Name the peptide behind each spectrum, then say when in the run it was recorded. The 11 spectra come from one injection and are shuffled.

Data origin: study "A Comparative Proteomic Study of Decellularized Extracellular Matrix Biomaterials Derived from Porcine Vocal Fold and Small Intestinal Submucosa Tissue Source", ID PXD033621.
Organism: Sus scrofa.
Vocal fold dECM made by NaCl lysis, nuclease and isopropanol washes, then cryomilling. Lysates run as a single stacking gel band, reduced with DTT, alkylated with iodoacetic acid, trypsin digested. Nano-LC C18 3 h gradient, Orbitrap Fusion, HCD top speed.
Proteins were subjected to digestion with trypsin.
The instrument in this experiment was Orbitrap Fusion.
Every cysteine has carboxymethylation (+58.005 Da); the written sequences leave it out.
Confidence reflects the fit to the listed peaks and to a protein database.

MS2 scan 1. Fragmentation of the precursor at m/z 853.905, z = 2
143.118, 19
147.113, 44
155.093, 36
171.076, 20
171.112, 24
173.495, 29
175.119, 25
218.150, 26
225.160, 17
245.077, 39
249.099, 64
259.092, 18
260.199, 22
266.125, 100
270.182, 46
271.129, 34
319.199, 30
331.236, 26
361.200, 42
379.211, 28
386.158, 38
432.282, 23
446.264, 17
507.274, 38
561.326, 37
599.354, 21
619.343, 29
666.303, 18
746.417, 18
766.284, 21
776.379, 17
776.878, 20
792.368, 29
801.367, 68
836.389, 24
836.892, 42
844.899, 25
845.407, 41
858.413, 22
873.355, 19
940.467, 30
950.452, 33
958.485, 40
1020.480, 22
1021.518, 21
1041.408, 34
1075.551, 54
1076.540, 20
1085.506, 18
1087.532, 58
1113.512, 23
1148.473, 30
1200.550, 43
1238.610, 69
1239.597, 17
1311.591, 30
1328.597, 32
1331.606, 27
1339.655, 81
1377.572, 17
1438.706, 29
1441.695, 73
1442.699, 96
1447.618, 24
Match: HQIQSYTCEIDALK
Confidence in the match: very strong, 99%
Annotated peaks: 147.113 (y1), 249.099 (b2-17), 260.199 (y2), 266.125 (b2), 331.236 (y3), 361.200 (b3-18), 379.211 (b3), 446.264 (y4), 507.274 (b4), 776.379 (y13-18^2), 776.878 (y13-17^2), 844.899 (parent-18^2), 845.407 (parent-17^2), 858.413 (b7), 950.452 (y8), 1113.512 (y9), 1148.473 (b9), 1200.550 (y10), 1311.591 (y11-17), 1328.597 (y11), 1441.695 (y12), 1442.699 (y12 iso1), 1447.618 (b12)
Eluted at 54.8 min

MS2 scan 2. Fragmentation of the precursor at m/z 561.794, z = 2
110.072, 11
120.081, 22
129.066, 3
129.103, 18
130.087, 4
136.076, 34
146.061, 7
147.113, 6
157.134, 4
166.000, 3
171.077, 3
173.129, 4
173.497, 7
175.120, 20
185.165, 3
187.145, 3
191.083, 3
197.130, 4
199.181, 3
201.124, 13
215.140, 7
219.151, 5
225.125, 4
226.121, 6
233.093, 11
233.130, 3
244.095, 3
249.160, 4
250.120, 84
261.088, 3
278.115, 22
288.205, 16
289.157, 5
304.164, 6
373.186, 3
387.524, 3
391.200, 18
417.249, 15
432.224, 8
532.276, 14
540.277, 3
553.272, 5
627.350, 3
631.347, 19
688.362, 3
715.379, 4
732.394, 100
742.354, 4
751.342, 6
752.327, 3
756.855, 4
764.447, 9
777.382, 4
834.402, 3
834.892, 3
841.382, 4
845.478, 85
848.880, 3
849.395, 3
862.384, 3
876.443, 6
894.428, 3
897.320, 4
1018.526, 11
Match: NYITVDELR
Confidence in the match: very strong, 99%
Annotated peaks: 136.076 (immonium Y), 173.129 (internal TV-28), 175.120 (y1), 187.145 (internal IT-28), 197.130 (internal IT-18), 201.124 (internal TV), 215.140 (internal IT), 250.120 (a2), 261.088 (b2-17), 278.115 (b2), 288.205 (y2), 373.186 (b3-18), 391.200 (b3), 417.249 (y3), 532.276 (y4), 631.347 (y5), 732.394 (y6), 845.478 (y7)
Eluted at 52.7 min

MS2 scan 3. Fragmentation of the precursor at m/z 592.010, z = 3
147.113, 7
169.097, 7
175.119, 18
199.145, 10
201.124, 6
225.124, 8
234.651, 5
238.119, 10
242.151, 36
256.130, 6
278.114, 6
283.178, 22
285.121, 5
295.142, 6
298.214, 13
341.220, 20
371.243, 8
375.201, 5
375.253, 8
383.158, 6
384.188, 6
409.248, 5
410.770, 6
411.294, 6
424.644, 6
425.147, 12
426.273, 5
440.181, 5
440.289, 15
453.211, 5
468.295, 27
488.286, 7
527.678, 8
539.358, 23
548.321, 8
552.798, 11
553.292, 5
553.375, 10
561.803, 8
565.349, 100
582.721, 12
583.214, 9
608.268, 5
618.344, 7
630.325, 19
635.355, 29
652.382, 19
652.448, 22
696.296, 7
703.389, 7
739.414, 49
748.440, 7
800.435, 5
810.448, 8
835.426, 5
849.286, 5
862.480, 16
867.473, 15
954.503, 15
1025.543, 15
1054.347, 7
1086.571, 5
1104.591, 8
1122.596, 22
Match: IQVVVLPASGASSPPPVR
Confidence in the match: very strong, 99%
Annotated peaks: 169.097 (internal PA), 175.119 (y1), 199.145 (internal VV), 225.124 (b2-17), 234.651 (y4^2), 238.119 (internal PAS-18), 242.151 (b2), 256.130 (internal PAS), 283.178 (y5^2), 298.214 (internal VVV), 341.220 (b3), 371.243 (y3), 384.188 (internal PASGA), 426.273 (internal QVVV), 440.289 (b4), 468.295 (y4), 539.358 (b5), 548.321 (y5-17), 552.798 (y12-18^2), 553.292 (y12-17^2), 561.803 (y12^2), 565.349 (y5), 618.344 (y13^2), 635.355 (y6-17), 652.382 (y6), 652.448 (b6), 739.414 (y7), 810.448 (y8), 867.473 (y9), 954.503 (y10), 1025.543 (y11), 1104.591 (y12-18), 1122.596 (y12)
Eluted at 65.8 min

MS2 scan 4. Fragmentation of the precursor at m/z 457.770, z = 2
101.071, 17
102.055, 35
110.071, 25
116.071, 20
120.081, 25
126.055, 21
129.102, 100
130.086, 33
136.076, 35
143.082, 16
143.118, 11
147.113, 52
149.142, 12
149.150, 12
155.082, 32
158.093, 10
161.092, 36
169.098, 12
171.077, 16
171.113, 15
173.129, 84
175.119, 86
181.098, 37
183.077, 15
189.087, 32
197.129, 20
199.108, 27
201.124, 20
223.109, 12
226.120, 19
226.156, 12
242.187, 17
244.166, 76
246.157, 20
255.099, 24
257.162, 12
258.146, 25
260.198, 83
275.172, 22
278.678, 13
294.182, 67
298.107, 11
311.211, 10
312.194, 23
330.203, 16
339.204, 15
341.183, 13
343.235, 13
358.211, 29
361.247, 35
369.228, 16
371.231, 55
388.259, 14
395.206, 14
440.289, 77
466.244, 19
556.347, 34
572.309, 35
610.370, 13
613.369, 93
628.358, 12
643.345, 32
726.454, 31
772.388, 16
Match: TSIGPAIQK
Confidence in the match: very strong, 99%
Annotated peaks: 101.071 (immonium Q), 129.102 (y1-18), 130.086 (y1-17), 147.113 (y1), 161.092 (a2), 171.077 (b2-18), 189.087 (b2), 226.120 (internal GPA), 257.162 (y2-18), 258.146 (y2-17), 275.172 (y2), 278.678 (y5^2), 339.204 (internal IGPA), 341.183 (b4-18), 371.231 (y3-17), 388.259 (y3), 556.347 (y5), 613.369 (y6), 726.454 (y7)
Eluted at 20.8 min

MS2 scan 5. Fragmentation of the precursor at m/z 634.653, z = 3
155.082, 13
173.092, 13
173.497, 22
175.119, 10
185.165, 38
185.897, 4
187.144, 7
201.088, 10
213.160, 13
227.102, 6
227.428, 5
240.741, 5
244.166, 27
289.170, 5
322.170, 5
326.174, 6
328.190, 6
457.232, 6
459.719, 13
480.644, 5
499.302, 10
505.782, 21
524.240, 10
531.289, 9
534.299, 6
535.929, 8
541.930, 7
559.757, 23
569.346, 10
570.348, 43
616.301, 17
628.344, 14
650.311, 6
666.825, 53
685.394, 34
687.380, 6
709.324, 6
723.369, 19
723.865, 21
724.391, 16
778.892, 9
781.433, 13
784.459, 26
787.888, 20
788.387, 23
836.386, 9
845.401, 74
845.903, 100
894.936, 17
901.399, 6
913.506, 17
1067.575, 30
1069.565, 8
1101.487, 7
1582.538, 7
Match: IVDELTIAESNCPRGAR
Confidence in the match: very strong, 99%
Annotated peaks: 173.092 (internal AE-28), 175.119 (y1), 185.165 (a2), 201.088 (internal AE), 213.160 (b2), 328.190 (b3), 457.232 (b4), 459.719 (y8^2), 524.240 (y9^2), 559.757 (y10^2), 616.301 (y11^2), 666.825 (y12^2), 723.369 (y13^2), 723.865 (y13^2 iso1), 778.892 (y14-18^2), 784.459 (b7), 787.888 (y14^2), 788.387 (y14^2 iso1), 845.401 (y15^2), 845.903 (y15^2 iso1), 894.936 (y16^2), 901.399 (y8-17), 1101.487 (y10-17)
Eluted at 47.0 min

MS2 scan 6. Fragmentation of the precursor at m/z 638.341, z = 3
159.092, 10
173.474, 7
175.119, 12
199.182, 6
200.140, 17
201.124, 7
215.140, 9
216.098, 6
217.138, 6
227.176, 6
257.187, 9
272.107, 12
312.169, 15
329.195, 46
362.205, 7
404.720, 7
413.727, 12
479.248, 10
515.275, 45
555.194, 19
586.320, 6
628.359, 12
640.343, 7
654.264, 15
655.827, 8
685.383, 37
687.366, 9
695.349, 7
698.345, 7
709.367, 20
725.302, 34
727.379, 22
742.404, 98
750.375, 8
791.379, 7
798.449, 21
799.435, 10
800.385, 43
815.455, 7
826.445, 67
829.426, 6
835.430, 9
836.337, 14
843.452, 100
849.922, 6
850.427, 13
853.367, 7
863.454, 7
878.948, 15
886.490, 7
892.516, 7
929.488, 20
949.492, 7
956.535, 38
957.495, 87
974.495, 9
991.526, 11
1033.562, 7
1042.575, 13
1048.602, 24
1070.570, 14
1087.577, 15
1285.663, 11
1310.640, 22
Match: GREPSISVMITGGLWPGR
Confidence in the match: very strong, 99%
Annotated peaks: 159.092 (immonium W), 175.119 (y1), 201.124 (internal SI), 215.140 (internal IT), 216.098 (internal TGG), 312.169 (y3-17), 329.195 (y3), 404.720 (b8-18^2), 413.727 (b8^2), 479.248 (b9^2), 515.275 (y4), 586.320 (b11^2), 628.359 (y5), 640.343 (b6), 685.383 (y6), 709.367 (b7-18), 727.379 (b7), 742.404 (y7), 798.449 (a8), 826.445 (b8), 843.452 (y8), 929.488 (a9), 956.535 (y9), 957.495 (b9), 1042.575 (a10), 1070.570 (b10), 1087.577 (y10), 1285.663 (b13)
Eluted at 94.3 min

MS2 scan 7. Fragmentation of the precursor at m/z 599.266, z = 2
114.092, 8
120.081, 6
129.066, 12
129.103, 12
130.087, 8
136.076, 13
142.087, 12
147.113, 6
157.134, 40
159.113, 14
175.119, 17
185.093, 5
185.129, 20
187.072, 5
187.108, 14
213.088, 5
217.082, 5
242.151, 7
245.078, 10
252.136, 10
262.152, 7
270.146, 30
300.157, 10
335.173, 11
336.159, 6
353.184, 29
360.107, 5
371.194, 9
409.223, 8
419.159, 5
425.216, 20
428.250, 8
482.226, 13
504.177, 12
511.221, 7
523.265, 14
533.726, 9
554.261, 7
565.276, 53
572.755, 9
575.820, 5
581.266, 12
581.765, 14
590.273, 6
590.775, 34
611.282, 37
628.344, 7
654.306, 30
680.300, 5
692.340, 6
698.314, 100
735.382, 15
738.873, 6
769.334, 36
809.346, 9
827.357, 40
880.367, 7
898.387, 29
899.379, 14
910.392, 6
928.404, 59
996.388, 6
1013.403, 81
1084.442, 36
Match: LADEDMNSFR
Confidence in the match: very strong, 99%
Annotated peaks: 120.081 (immonium F), 157.134 (a2), 175.119 (y1), 185.129 (b2), 300.157 (b3), 360.107 (internal DED), 409.223 (y3), 523.265 (y4), 654.306 (y5), 769.334 (y6), 880.367 (y7-18), 1013.403 (y8), 1084.442 (y9)
Eluted at 37.5 min

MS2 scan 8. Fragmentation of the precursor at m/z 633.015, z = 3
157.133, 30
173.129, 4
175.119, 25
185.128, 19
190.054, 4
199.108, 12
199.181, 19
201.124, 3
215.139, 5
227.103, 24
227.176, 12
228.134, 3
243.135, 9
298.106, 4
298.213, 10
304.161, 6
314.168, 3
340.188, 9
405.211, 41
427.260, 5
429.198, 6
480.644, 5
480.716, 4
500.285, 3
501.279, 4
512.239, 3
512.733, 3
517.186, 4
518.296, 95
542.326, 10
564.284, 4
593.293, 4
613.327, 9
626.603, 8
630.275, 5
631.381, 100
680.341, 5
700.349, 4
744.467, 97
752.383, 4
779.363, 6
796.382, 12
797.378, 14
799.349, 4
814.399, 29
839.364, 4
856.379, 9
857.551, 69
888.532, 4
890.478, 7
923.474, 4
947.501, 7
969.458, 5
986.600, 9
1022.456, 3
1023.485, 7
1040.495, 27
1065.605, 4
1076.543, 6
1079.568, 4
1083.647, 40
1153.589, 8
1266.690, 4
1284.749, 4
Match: ALLEGESNPEILILTER
Confidence in the match: very strong, 99%
Annotated peaks: 157.133 (a2), 175.119 (y1), 185.128 (b2), 199.108 (internal PE-28), 199.181 (internal LL-28), 215.139 (internal LT), 227.103 (internal PE), 227.176 (internal LL), 243.135 (internal LE), 298.213 (b3), 304.161 (y2), 340.188 (internal PEI), 405.211 (y3), 427.260 (b4), 429.198 (internal LEGE), 500.285 (y4-18), 518.296 (y4), 542.326 (y9^2), 613.327 (b6), 631.381 (y5), 700.349 (b7), 744.467 (y6), 796.382 (b8-18), 797.378 (b8-17), 814.399 (b8), 857.551 (y7), 986.600 (y8), 1040.495 (b10), 1083.647 (y9), 1153.589 (b11)
Eluted at 99.9 min

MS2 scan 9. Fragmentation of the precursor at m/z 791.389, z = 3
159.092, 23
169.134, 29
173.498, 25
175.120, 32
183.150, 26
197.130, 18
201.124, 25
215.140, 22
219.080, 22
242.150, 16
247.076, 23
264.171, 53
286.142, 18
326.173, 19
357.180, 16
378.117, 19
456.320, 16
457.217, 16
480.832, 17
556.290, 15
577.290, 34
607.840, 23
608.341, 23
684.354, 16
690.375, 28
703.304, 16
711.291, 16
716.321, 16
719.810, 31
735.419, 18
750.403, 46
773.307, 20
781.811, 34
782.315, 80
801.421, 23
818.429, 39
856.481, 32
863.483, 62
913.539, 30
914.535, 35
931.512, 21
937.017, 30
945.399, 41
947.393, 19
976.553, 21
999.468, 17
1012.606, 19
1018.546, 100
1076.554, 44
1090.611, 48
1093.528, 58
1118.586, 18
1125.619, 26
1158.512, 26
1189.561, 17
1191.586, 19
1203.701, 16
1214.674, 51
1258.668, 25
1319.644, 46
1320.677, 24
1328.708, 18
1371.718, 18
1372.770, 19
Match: WWQSQNDVNPVSLQLDLDSK
Confidence in the match: very strong, 99%
Annotated peaks: 159.092 (immonium W), 357.180 (internal QLD), 577.290 (y5), 607.840 (y11^2), 608.341 (y11^2 iso1), 690.375 (y6), 716.321 (b5), 801.421 (y7-17), 818.429 (y7), 931.512 (y8), 945.399 (b7), 1018.546 (y9), 1093.528 (y19^2), 1158.512 (b9), 1214.674 (y11), 1328.708 (y12)
Eluted at 103.9 min

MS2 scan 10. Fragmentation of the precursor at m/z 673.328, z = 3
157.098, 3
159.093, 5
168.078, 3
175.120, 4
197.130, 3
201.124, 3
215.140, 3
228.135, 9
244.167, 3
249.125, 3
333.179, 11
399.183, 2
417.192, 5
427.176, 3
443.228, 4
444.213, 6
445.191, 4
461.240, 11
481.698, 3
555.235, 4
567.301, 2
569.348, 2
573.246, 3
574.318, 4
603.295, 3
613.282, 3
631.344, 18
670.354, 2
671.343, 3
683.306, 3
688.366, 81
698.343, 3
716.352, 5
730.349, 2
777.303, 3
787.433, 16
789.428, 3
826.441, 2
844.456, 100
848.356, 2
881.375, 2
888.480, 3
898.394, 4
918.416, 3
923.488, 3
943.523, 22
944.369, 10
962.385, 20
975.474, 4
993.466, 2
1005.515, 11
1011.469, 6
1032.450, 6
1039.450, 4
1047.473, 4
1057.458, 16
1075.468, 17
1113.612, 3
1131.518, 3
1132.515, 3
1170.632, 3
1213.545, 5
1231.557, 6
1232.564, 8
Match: GGSGWGAGM[Oxidation]AGGLVGVGGIQGEK
Confidence in the match: very strong, 99%
Annotated peaks: 157.098 (internal VG), 159.093 (immonium W), 228.135 (internal GGL), 333.179 (y3), 417.192 (a5), 427.176 (b5-18), 443.228 (y4-18), 444.213 (y4-17), 445.191 (b5), 461.240 (y4), 555.235 (b7-18), 573.246 (b7), 574.318 (y5), 631.344 (y6), 670.354 (y7-18), 671.343 (y7-17), 688.366 (y7), 777.303 (b9), 787.433 (y8), 826.441 (y9-18), 844.456 (y9), 943.523 (y10), 944.369 (b12-18), 962.385 (b12), 1011.469 (b13-64), 1047.473 (a13), 1057.458 (b13-18), 1075.468 (b13), 1213.545 (b15-18), 1231.557 (b15), 1232.564 (b15 iso1)
Eluted at 67.4 min

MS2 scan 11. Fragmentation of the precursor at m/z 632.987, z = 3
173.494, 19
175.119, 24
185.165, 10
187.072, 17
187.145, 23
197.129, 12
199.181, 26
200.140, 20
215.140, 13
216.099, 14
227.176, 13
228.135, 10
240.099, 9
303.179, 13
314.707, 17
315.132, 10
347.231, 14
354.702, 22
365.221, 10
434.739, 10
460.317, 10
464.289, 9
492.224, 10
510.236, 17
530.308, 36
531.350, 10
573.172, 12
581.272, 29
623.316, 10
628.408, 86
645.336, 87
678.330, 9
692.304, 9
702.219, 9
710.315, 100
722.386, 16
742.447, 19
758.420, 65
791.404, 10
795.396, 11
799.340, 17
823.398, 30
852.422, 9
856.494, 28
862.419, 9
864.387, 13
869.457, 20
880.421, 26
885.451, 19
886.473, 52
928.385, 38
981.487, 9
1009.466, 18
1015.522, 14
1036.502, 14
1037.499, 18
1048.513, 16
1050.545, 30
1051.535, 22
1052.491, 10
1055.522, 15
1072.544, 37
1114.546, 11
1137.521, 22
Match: ILYM[Oxidation]M[Oxidation]DEINNPALTVK
Confidence in the match: very strong, 99%
Annotated peaks: 199.181 (a2), 227.176 (b2), 314.707 (y6^2), 347.231 (y3), 460.317 (y4), 531.350 (y5), 573.172 (internal YM[Oxidation]M[Oxidation]D), 628.408 (y6), 742.447 (y7), 799.340 (b6), 856.494 (y8), 864.387 (b7-64), 928.385 (b7)
Apparently also in the isolation window: TNYYVDFSVR (2+), giving 175.119 (y1), 216.099 (b2), 623.316 (y5), 722.386 (y6), 885.451 (y7), 1048.513 (y8)
Eluted at 67.1 min